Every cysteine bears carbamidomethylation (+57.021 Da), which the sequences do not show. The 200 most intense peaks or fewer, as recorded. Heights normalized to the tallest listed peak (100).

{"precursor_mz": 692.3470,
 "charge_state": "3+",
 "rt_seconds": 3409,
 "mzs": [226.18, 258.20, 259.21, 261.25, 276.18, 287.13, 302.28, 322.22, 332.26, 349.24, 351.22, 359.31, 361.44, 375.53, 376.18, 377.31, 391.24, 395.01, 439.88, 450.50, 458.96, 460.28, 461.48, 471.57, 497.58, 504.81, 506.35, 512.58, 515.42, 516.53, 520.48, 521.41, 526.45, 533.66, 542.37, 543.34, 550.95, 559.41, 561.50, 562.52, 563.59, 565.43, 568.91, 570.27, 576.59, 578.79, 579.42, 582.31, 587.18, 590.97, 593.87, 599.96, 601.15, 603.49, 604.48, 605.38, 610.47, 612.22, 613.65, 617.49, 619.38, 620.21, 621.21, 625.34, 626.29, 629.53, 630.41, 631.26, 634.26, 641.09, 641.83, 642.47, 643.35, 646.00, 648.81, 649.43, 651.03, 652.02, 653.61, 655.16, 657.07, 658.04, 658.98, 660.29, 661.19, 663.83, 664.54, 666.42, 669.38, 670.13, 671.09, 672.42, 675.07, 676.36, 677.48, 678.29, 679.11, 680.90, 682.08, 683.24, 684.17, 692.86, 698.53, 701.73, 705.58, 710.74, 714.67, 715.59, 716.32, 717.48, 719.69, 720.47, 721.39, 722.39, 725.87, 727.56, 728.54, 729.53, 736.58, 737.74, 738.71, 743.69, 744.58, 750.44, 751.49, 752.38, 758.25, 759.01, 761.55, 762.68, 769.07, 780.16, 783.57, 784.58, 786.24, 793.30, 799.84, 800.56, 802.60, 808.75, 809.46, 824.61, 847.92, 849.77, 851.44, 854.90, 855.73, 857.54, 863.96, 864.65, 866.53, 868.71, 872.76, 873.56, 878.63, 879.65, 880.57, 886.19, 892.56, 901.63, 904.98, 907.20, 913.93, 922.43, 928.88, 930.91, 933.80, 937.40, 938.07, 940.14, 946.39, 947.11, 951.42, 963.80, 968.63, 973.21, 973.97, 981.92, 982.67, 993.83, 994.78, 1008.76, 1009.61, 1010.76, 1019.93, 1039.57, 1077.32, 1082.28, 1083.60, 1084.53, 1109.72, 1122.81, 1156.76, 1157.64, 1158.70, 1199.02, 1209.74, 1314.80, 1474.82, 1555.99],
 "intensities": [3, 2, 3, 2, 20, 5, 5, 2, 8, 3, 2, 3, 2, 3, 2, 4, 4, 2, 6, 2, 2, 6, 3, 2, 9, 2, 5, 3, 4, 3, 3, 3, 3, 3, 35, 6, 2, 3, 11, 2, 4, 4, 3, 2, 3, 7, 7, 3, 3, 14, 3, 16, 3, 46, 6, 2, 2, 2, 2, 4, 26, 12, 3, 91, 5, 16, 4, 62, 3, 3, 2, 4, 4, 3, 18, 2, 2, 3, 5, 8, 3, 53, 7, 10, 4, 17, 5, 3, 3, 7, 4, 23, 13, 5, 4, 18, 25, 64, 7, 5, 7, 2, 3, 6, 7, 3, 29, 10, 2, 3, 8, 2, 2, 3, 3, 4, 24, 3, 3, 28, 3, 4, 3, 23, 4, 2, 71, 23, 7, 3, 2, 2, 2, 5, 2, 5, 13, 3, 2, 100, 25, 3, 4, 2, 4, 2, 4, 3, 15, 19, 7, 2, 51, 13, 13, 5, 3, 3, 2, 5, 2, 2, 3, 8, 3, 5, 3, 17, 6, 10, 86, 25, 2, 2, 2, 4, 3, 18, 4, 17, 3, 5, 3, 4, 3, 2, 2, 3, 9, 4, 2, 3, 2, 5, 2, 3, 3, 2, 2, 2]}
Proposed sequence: IAFQTSLGTPEFFDMSKR
Assignment confidence: very strong
Precursor mass error: -0.1 ppm; Intensity explained: 32%; Bond coverage: 8 of 17; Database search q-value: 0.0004; Organism: Trypanosoma brucei; Measured neutral mass: 2074.019 Da
Peaks accounted for: b3 at 332.26, b5 at 561.50, b5 M+1 at 562.52, y5-17 at 619.38, y5-17 M+1 at 620.21, y10^2+ at 629.53, y16^3+ or b6-17 at 631.26, y11-18^2+ or y17-18^3+ at 648.81, y11^2+ at 658.04, y12^2+ at 714.67, y13^2+ at 758.25, b7 at 761.55, b7 M+1 at 762.68, y14^2+ at 808.75, y15^2+ at 872.76, y16^2+ at 946.39, y17^2+ at 981.92

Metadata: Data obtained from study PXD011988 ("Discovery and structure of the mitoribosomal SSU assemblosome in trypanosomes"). Species of origin: Trypanosoma brucei brucei TREU927. Experimental condition: strain: TREU927; material: affinity-purified mitoribosomal small subunit assembly intermediate. Digestion: trypsin. Source instrument: LTQ Orbitrap Elite. Fragment tolerance: 0.5 m/z.